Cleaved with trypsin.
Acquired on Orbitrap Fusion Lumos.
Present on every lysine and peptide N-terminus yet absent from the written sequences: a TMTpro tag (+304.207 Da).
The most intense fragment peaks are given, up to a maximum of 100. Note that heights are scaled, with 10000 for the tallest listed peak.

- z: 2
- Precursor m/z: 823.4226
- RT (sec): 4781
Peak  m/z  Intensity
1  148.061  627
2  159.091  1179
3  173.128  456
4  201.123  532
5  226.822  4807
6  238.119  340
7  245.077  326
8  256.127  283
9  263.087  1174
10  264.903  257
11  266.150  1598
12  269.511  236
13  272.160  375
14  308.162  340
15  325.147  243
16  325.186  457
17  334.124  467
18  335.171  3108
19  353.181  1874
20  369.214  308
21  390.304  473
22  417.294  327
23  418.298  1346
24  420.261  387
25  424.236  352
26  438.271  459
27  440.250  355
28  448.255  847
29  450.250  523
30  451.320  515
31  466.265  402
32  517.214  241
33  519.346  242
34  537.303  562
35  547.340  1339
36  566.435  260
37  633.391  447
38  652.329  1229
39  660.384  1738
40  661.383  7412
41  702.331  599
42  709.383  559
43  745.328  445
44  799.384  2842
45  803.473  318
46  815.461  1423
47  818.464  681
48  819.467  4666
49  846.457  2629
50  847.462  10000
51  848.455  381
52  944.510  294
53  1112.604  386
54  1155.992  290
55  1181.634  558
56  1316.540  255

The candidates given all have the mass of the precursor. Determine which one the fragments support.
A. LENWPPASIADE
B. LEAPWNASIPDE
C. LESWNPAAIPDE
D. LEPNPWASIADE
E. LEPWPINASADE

A, i.e. LENWPPASIADE.

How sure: secure
Fragment ions:
148.06: y1
159.09: imm W
173.13: internal SI-CO
201.12: internal SI
238.12: internal PAS-H2O
245.08: y2-H2O
256.13: internal PAS
263.09: y2
266.15: internal PPA
272.16: internal ASI
334.12: y3
353.18: internal PPAS
369.21: internal PASI
390.30: a1
418.30: b1
440.25: internal PASIA
466.27: internal PPASI
519.35: a2
537.30: internal PPASIA
547.34: b2
633.39: a3
661.38: b3
702.33: y7
799.38: y8
819.47: a4
847.46: b4
944.51: b5
1112.60: b7
1181.63: b8-H2O